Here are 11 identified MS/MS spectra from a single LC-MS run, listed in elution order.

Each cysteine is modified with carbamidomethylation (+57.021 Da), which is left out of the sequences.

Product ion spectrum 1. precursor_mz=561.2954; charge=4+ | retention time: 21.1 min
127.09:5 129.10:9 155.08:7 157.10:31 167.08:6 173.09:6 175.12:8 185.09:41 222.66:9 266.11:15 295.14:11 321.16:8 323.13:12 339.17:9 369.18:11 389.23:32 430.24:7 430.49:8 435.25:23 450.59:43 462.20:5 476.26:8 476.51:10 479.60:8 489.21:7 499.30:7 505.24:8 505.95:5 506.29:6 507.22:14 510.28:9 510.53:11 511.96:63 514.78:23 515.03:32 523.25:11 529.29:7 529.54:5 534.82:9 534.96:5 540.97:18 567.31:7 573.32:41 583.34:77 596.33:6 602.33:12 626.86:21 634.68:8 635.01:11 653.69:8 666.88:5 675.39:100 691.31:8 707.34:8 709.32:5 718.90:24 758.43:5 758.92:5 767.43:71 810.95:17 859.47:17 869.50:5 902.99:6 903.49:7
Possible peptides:
1) EGPGPSPSPSPSPAKPAGAELRR: 99%
Order not fixed by the main ion series: E1-G2, P16-E20, L21-R22
Peak identities:
175.12 y1
222.66 y3²⁺
869.50 y8
435.25 y8²⁺
499.30 y9²⁺
534.82 y10²⁺
583.34 y11²⁺
389.23 y11³⁺
626.86 y12²⁺
675.39 y13²⁺
450.59 y13³⁺
718.90 y14²⁺
479.60 y14³⁺
767.43 y15²⁺
511.96 y15³⁺
810.95 y16²⁺
540.97 y16³⁺
859.47 y17²⁺
573.32 y17³⁺
902.99 y18²⁺
602.33 y18³⁺
634.68 y19³⁺
653.69 y20³⁺
514.78 y21⁴⁺
709.32 b8
666.88 y13-NH3²⁺
758.43 y15-H2O²⁺
758.92 y15-NH3²⁺
266.11 b3-H2O
323.13 b4-H2O
507.22 b6-H2O
691.31 b8-H2O
127.09 GP-CO internal
155.08 GP internal
157.10 PS-CO internal
167.08 PS-H2O internal
185.09 PS internal
339.17 PGPS internal
369.18 PSPS internal
523.25 PGPSPS internal
515.03 y21⁴⁺ iso1
635.01 y19³⁺ iso1
903.49 y18²⁺ iso1

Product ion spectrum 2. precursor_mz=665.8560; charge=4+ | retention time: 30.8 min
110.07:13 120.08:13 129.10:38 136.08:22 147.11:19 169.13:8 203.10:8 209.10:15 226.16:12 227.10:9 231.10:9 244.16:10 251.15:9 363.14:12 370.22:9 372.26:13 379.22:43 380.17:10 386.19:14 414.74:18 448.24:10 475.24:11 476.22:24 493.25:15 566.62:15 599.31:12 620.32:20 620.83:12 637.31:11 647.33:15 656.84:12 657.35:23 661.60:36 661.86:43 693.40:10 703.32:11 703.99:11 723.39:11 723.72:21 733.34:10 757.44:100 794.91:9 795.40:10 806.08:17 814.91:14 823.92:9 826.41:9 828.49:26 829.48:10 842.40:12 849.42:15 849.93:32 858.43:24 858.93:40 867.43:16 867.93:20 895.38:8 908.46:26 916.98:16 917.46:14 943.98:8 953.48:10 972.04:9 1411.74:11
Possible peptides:
1) QNHLPEEFLRPPSTSVAPCKPKK: 90%
Order not fixed by the main ion series: Q1-H3, P5-T14, P18-K20, P21-K22
Peak identities:
147.11 y1
372.26 y3
757.44 y6
379.22 y6²⁺
828.49 y7
414.74 y7²⁺
723.39 y19³⁺
380.17 b3
493.25 b4
823.92 b14²⁺
867.43 b15²⁺
916.98 b16²⁺
129.10 y1-H2O
363.14 b3-NH3
475.24 b4-H2O
476.22 b4-NH3
814.91 b14-H2O²⁺
858.43 b15-H2O²⁺
858.93 b15-NH3²⁺
908.46 b16-NH3²⁺
943.98 b17-NH3²⁺
661.60 precursor-NH3⁴⁺
226.16 KP internal
227.10 PE internal
251.15 HL internal
386.19 PCK internal
110.07 H immonium
120.08 F immonium
661.86 precursor-NH3⁴⁺ iso1
723.72 y19³⁺ iso1

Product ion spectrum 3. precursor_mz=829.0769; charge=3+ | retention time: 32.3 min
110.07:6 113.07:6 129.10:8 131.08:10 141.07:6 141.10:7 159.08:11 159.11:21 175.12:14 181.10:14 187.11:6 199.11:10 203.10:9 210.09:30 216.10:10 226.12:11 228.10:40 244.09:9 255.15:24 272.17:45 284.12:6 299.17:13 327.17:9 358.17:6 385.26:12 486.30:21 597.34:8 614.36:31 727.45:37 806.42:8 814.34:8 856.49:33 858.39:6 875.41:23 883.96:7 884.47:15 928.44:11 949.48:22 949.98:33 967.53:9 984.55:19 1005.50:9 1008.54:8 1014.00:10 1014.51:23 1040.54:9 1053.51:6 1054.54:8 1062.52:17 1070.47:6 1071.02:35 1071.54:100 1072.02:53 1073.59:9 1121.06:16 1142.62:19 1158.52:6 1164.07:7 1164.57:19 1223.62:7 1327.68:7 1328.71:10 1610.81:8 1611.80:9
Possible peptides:
1) ASSVNEMRPGEGQASQELQTLPR: 99%
Order not fixed by the main ion series: A1-S2, S3-V4, P9-E11, G12-Q13, A14-S15
Peak identities:
175.12 y1
272.17 y2
385.26 y3
486.30 y4
614.36 y5
727.45 y6
856.49 y7
984.55 y8
1142.62 y10
1327.68 y12
1610.81 y15
883.96 y16²⁺
949.48 y17²⁺
1014.00 y18²⁺
1071.02 y19²⁺
1164.07 y21²⁺
159.08 b2
875.41 b8
1158.52 b11
255.15 y2-NH3
597.34 y5-NH3
299.17 y5-NH3²⁺
967.53 y8-NH3
1005.50 y18-NH3²⁺
1062.52 y19-NH3²⁺
141.07 b2-H2O
228.10 b3-H2O
327.17 b4-H2O
131.08 a2
159.11 SV-CO internal
187.11 SV internal
216.10 SQ internal
244.09 NE internal
284.12 PGE internal
949.98 y17²⁺ iso1
1014.51 y18²⁺ iso1
1164.57 y21²⁺ iso1
1611.80 y15 iso1

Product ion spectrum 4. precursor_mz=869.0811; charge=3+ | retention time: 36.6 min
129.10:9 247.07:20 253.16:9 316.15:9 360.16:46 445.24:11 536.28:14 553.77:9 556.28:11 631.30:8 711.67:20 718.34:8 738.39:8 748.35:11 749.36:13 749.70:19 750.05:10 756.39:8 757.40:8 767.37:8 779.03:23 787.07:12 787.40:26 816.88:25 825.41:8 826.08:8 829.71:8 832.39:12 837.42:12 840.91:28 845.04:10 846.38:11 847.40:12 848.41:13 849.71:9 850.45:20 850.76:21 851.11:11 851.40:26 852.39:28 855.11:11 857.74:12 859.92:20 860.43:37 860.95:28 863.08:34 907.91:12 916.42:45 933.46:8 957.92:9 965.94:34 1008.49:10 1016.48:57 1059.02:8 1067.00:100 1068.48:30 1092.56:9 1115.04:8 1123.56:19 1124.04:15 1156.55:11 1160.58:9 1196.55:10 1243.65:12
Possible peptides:
1) MDLLTTVQAHYTCPKGAPAQSCR: 99%
Order not fixed by the main ion series: Y11-C13, P14-K15, G16-A17, P18-R23
Peak identities:
718.34 y6
846.38 y8
536.28 y10²⁺
748.35 y13²⁺
816.88 y14²⁺
852.39 y15²⁺
916.42 y16²⁺
965.94 y17²⁺
1016.48 y18²⁺
1067.00 y19²⁺
1123.56 y20²⁺
825.41 y22³⁺
247.07 b2
360.16 b3
907.91 y16-NH3²⁺
1115.04 y20-NH3²⁺
556.28 b5-H2O
756.39 b7-H2O
1092.56 b10-H2O
863.08 precursor-H2O³⁺

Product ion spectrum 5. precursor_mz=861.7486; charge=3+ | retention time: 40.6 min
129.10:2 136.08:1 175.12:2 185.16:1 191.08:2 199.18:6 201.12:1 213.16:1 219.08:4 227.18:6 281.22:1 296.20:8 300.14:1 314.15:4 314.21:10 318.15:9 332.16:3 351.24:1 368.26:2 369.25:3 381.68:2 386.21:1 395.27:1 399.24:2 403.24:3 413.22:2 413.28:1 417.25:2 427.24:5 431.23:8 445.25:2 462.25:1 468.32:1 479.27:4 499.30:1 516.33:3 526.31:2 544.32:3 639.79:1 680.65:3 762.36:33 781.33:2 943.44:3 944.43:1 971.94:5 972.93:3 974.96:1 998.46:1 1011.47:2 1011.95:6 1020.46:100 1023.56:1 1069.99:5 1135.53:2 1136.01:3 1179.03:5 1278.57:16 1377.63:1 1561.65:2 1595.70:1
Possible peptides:
1) LLSMVPGPARPPGSCWDPTQCTR: 90%
Order not fixed by the main ion series: P8-R10, P11-D17, P18-T22
Peak identities:
175.12 y1
762.36 y6
381.68 y6²⁺
1561.65 y13
781.33 y13²⁺
943.44 y16²⁺
971.94 y17²⁺
1020.46 y18²⁺
1069.99 y19²⁺
1135.53 y20²⁺
1179.03 y21²⁺
227.18 b2
314.21 b3
445.25 b4
544.32 b5
1011.47 y18-H2O²⁺
1011.95 y18-NH3²⁺
296.20 b3-H2O
427.24 b4-H2O
526.31 b5-H2O
199.18 a2
417.25 a4
516.33 a5
191.08 SM-CO internal
201.12 LS internal
219.08 SM internal
300.14 SMV-H2O internal
314.15 LSM-H2O internal
318.15 SMV internal
332.16 LSM internal
431.23 LSMV internal
479.27 PGPAR internal

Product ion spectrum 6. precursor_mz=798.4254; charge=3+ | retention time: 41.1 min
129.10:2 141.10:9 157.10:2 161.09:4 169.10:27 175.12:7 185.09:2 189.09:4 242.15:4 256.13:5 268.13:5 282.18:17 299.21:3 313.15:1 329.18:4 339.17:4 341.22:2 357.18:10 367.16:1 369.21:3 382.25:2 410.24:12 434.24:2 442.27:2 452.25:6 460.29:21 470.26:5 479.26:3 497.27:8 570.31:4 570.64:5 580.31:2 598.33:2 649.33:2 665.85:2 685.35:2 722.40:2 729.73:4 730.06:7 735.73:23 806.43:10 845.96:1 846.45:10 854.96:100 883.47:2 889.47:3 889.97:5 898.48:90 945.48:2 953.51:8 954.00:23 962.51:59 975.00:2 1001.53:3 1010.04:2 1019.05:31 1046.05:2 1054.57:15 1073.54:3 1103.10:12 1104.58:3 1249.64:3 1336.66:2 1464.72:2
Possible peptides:
1) TSPALQSPPALTRGPSAWDTAIR: 99%
Order not fixed by the main ion series: T1-S2, P9-A10, T12-R13, G14-D19, T20-I22
Peak identities:
175.12 y1
460.29 y4
1073.54 y10
665.85 y12²⁺
722.40 y13²⁺
806.43 y15²⁺
854.96 y16²⁺
898.48 y17²⁺
962.51 y18²⁺
1019.05 y19²⁺
1054.57 y20²⁺
1103.10 y21²⁺
735.73 y21³⁺
189.09 b2
357.18 b4
470.26 b5
598.33 b6
685.35 b7
845.96 y16-H2O²⁺
846.45 y16-NH3²⁺
889.47 y17-H2O²⁺
889.97 y17-NH3²⁺
953.51 y18-H2O²⁺
954.00 y18-NH3²⁺
1010.04 y19-H2O²⁺
1046.05 y20-NH3²⁺
268.13 b3-H2O
339.17 b4-H2O
452.25 b5-H2O
580.31 b6-H2O
161.09 a2
329.18 a4
442.27 a5
141.10 PA-CO internal
157.10 SP-CO internal
169.10 PA internal
185.09 SP internal
242.15 LQ internal
256.13 SPA internal
282.18 PAL internal
313.15 QSP internal
369.21 SPAL internal
410.24 PALQ internal
497.27 PALQS internal

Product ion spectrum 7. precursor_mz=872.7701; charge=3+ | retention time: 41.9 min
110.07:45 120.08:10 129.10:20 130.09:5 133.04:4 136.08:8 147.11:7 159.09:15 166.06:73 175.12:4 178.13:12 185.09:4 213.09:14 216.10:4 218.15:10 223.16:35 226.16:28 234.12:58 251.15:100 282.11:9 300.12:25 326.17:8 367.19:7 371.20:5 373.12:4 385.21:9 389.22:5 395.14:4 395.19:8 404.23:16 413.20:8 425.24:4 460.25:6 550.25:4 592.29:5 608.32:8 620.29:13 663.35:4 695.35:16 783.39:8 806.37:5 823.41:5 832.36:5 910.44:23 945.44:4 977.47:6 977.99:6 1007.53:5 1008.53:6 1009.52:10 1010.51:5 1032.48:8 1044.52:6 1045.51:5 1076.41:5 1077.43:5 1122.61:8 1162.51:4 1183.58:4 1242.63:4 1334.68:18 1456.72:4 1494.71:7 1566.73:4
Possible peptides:
1) IHPDSLPKYACPDLVSQSGFWAK: 99%
Order not fixed by the main ion series: I1-H2, P3-L6, P7-A10, P12-D13, G19-F20
Peak identities:
147.11 y1
218.15 y2
404.23 y3
608.32 y5
695.35 y6
823.41 y7
910.44 y8
1009.52 y9
1334.68 y12
977.47 y17²⁺
1183.58 y21²⁺
251.15 b2
663.35 b6
1122.61 b10
1494.71 b13
129.10 y1-H2O
130.09 y1-NH3
223.16 a2
185.09 PD-CO internal
213.09 PD internal
216.10 SQ internal
226.16 PK internal
282.11 PDS-H2O internal
300.12 PDS internal
326.17 PDL internal
373.12 CPD internal
389.22 PKY internal
395.14 YAC internal
413.20 PDSL internal
425.24 PDLV internal
460.25 PKYA internal
620.29 PKYAC internal
110.07 H immonium
120.08 F immonium
133.04 C(cam) immonium
136.08 Y immonium
159.09 W immonium

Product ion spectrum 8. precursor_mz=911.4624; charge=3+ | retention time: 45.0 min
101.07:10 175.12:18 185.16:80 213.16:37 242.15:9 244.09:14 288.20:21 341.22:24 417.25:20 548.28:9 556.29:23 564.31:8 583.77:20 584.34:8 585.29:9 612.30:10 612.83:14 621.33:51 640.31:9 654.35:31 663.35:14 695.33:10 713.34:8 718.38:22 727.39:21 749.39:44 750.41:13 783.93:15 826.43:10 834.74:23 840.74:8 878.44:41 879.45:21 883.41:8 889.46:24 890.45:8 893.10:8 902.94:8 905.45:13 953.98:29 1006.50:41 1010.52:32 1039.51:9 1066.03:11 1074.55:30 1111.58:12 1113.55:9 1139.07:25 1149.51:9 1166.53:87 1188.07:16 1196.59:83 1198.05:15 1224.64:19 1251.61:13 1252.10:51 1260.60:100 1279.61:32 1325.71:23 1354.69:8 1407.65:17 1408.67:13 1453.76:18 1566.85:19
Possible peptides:
1) VIQDEQLERLTQICQEQGFEIR: 99%
Order not fixed by the main ion series: V1-I2
Peak identities:
175.12 y1
288.20 y2
417.25 y3
564.31 y4
621.33 y5
749.39 y6
878.44 y7
1006.50 y8
1166.53 y9
583.77 y9²⁺
1279.61 y10
640.31 y10²⁺
889.46 y14²⁺
953.98 y15²⁺
1010.52 y16²⁺
1074.55 y17²⁺
1139.07 y18²⁺
1196.59 y19²⁺
1260.60 y20²⁺
840.74 y20³⁺
213.16 b2
341.22 b3
585.29 b5
713.34 b6
826.43 b7
1111.58 b9
556.29 b9²⁺
612.83 b10²⁺
1325.71 b11
663.35 b11²⁺
1453.76 b12
727.39 b12²⁺
1566.85 b13
783.93 b13²⁺
1149.51 y9-NH3
1066.03 y17-NH3²⁺
1188.07 y19-NH3²⁺
1251.61 y20-H2O²⁺
1252.10 y20-NH3²⁺
695.33 b6-H2O
654.35 b11-H2O²⁺
718.38 b12-H2O²⁺
185.16 a2
905.45 precursor-H2O³⁺
242.15 IQ internal
244.09 QD internal
101.07 Q immonium

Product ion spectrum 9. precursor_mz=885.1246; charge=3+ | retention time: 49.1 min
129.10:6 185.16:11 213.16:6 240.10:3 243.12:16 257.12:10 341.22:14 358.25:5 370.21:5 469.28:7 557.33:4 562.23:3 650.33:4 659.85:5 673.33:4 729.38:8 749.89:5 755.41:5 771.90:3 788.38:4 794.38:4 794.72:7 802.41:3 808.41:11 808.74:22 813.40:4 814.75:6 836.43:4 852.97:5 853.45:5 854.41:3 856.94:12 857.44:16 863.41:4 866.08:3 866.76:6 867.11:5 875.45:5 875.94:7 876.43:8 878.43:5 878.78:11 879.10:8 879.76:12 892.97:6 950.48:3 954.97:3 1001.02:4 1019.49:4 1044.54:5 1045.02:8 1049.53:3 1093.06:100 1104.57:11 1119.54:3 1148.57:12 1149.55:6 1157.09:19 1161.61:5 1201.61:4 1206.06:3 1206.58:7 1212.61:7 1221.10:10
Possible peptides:
1) VLQQPSTDLEFDRVVIYTTCLR: 99%
Order not fixed by the main ion series: V1-L2, F11-I16, T18-R22
Peak identities:
650.33 y5
813.40 y6
771.90 y12²⁺
836.43 y13²⁺
892.97 y14²⁺
950.48 y15²⁺
1001.02 y16²⁺
1044.54 y17²⁺
1093.06 y18²⁺
1157.09 y19²⁺
1221.10 y20²⁺
213.16 b2
341.22 b3
469.28 b4
1148.57 y19-NH3²⁺
1212.61 y20-NH3²⁺
185.16 a2
257.12 QQ internal
370.21 LQQ internal

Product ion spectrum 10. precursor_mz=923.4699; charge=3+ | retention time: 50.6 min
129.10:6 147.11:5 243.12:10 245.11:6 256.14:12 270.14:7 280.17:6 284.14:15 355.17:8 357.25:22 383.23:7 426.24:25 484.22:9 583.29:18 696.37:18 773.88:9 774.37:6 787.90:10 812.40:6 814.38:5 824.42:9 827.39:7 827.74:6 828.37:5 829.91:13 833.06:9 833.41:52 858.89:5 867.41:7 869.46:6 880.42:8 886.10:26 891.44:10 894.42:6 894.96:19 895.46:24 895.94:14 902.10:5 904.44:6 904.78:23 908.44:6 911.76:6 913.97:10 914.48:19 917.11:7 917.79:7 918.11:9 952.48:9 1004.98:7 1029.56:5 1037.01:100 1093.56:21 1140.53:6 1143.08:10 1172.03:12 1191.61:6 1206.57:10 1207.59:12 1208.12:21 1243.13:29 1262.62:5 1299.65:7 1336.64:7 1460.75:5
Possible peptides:
1) PWAEVIPCSYEMQHSLRDLVPLK: 90%
Order not fixed by the main ion series: P1-W2, P7-V20, P21-L22
Peak identities:
147.11 y1
357.25 y3
1037.01 y17²⁺
1093.56 y18²⁺
1143.08 y19²⁺
1207.59 y20²⁺
1243.13 y21²⁺
284.14 b2
355.17 b3
484.22 b4
583.29 b5
696.37 b6
1206.57 b20²⁺
129.10 y1-H2O
256.14 a2
917.79 precursor-NH3³⁺

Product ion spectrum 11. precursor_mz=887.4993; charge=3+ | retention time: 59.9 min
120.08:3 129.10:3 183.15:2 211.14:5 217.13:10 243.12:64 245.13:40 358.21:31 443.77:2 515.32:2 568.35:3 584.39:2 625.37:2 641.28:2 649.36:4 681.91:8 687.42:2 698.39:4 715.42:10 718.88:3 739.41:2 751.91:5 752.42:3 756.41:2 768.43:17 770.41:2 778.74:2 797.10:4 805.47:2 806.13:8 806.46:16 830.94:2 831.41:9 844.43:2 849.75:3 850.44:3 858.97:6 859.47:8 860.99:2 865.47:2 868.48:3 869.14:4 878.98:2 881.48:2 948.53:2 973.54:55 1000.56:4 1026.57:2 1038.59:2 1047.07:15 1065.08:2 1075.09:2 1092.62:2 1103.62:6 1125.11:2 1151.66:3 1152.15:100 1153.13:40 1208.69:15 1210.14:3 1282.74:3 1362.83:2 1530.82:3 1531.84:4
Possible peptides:
1) PFLPLFPELEDLPLLGPEQLARR: 90%
Order not fixed by the main ion series: P1-F2, P7-D11, P13-R23
Peak identities:
625.37 y11²⁺
1362.83 y12
681.91 y12²⁺
973.54 y17²⁺
1047.07 y18²⁺
1103.62 y19²⁺
1152.15 y20²⁺
768.43 y20³⁺
1208.69 y21²⁺
806.13 y21³⁺
245.13 b2
358.21 b3
568.35 b5
715.42 b6
217.13 a2
687.42 a6
881.48 precursor-H2O³⁺
183.15 LP-CO internal
211.14 LP internal
120.08 F immonium
806.46 y21³⁺ iso1

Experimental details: The sample: run type: standard. Fragmentation by HCD. The sample consists of synthetic peptides.